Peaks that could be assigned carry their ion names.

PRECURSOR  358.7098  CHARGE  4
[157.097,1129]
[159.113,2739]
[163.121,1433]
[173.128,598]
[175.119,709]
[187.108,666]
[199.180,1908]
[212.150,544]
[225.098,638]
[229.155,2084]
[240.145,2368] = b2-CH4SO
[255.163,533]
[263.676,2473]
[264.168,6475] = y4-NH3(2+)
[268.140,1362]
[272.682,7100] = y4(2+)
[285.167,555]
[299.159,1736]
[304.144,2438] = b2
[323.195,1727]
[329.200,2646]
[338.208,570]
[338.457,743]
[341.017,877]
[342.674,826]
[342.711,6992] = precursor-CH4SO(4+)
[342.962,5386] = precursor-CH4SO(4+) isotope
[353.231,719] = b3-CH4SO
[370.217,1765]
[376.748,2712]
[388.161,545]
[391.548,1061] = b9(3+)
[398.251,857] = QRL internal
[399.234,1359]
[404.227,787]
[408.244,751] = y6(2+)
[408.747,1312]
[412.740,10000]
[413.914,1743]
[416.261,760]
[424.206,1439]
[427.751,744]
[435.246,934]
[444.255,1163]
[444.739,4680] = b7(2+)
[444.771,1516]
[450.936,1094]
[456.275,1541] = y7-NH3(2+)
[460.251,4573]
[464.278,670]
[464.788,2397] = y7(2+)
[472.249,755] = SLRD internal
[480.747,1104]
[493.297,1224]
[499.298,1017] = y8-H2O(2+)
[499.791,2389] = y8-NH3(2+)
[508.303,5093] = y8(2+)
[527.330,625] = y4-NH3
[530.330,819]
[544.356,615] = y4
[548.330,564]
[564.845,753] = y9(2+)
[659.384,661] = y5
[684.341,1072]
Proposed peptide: RM[Oxidation]LSLRDQRLK
Confidence in the match: high
Next best: none
Monoisotopic mass: 1430.8140 Da | Precursor error: -2.7 ppm | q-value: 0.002 | Source protein: rRNA-processing protein FCF1 homolog (FCF1, Q9Y324) | Order not fixed by the main ion series: R1-M2, Q8-R9, L10-K11

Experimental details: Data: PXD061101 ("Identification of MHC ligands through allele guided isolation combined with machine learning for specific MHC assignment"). Sample from Homo sapiens. Conditions of this sample: strain: LP-1; material: cell line MHC class I immunopeptides; extract: 20% acetonitrile C18 elution. Undigested sample; no protease applied. Acquisition: HCD on Q Exactive.